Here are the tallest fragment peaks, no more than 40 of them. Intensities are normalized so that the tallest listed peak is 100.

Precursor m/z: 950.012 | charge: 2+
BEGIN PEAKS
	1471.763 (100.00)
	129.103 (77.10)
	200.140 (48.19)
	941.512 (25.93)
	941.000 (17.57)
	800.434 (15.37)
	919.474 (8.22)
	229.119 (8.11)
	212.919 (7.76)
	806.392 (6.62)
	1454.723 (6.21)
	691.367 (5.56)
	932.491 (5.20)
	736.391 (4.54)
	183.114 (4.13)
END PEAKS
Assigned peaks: 1471.763 = y13, 129.103 = y1-H2O, 200.140 = AK internal, 941.000 = parent-H2O(2+), 800.434 = y14(2+), 919.474 = y8, 229.119 = b2, 806.392 = y7, 1454.723 = y13-NH3, 691.367 = y6, 736.391 = y13(2+)
Possible identities:
* EVAKPNELVLDDETAKK (confidence 90%)
Molecular formula: C82H139N21O30
Calculated mass: 1897.9997 Da
Intensity explained: 87%
Bonds covered: 6 of 16
Species: Brucella abortus
Measured neutral mass: 1898.009 Da
Order not fixed by the main ion series: E1-V2, P5-V9, D12-K17

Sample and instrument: Biological source: Brucella abortus. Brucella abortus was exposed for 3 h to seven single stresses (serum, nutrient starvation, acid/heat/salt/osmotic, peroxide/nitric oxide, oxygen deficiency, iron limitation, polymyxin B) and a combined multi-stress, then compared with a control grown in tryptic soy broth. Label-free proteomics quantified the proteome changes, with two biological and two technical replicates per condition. Enzyme used for proteolysis: trypsin. Instrument for these spectra: Q Exactive.